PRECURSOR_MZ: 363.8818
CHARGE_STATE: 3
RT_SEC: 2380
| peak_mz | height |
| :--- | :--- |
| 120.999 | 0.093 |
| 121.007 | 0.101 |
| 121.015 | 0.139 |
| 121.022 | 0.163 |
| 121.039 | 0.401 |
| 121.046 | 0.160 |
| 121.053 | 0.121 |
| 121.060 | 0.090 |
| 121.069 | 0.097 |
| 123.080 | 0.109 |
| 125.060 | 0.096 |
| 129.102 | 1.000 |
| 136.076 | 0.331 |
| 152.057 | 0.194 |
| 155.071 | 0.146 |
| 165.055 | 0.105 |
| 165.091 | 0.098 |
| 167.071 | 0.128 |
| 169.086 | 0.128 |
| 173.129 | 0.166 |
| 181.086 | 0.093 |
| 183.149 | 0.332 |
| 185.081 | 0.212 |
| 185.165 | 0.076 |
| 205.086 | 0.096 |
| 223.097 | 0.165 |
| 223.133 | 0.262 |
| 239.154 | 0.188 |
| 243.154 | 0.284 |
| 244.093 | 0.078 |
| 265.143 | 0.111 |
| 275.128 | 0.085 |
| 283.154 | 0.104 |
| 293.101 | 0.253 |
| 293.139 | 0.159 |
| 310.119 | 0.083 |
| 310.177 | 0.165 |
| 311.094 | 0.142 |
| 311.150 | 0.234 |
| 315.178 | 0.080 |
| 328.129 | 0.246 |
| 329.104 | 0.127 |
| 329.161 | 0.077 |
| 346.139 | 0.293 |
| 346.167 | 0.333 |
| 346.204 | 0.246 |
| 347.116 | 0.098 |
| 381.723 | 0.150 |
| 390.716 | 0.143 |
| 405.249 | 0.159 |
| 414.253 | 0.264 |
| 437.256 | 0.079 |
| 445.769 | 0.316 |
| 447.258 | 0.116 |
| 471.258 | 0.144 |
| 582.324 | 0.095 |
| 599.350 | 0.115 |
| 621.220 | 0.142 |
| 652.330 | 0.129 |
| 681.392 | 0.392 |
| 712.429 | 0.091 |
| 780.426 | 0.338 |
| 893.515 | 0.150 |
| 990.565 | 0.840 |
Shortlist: {"VPLKENVKY": 0.99}
Modified residues: none
Precursor error: +0.5 ppm
Intensity explained: 23%
Bonds covered: 6 of 8
Organism: Homo sapiens
Precursor neutral mass: 1088.624 Da
Stretches of unproven order: E5-N6, K8-Y9
Peaks accounted for: 136.076 Imm-Y | 310.177 y2 | 390.716 y6(2+) | 447.258 y7(2+) | 471.258 int KENV | 582.324 int PLKEN | 652.330 y5 | 681.392 b6 | 780.426 y6 | 893.515 y7 | 990.565 y8

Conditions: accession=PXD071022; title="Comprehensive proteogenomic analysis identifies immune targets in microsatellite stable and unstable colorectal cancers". Sample: Homo sapiens. Sample details: material: primary tumor tissue (sigmoid colon); clinical group: colon adenocarcinoma; extract: HLA class I peptides (W6/32 immunoprecipitation). No protease digestion was performed before the peptides were measured. The instrument was Orbitrap Ascend.